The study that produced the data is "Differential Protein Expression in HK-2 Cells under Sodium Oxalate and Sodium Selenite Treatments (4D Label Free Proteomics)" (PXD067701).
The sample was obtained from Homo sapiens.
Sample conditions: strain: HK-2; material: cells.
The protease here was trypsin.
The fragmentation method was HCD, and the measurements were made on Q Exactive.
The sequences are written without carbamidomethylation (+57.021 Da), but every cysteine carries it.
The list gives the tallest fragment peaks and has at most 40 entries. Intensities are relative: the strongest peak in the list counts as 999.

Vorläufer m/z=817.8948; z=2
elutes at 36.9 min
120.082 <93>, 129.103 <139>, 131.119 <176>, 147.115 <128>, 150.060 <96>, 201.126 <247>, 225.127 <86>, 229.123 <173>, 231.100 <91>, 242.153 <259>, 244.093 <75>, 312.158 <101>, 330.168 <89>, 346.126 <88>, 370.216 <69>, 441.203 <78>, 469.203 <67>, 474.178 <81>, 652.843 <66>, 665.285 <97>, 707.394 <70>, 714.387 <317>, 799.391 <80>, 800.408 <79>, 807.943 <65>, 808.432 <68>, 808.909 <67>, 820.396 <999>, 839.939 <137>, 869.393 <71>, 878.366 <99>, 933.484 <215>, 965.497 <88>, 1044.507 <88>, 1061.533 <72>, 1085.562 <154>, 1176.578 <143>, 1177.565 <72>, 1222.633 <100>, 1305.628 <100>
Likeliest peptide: DLTEDQLPSCESLK
Confidence: 0.99
Theoretical neutral mass: 1633.7505 Da | Mass error: +15.0 ppm | Intensity explained: 54% | Backbone bonds with an ion: 7 of 13 | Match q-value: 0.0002 | Source protein: Phosphoglycerate mutase 1 (PGAM1, P18669) | Measured neutral mass: 1633.775 Da | Cleavage: one end was not made by the enzyme | Residues whose order the peaks leave open: D1-L2, P8-L13
Fragment matches: 129.103 is y1-H2O | 147.115 is y1 | 201.126 is a2 | 229.123 is b2 | 231.100 is int(TE) | 242.153 is int(QL) | 312.158 is b3-H2O | 330.168 is b3 | 441.203 is b4-H2O | 820.396 is y7 | 933.484 is y8 | 1044.507 is y9-NH3 | 1061.533 is y9 | 1176.578 is y10 | 1305.628 is y11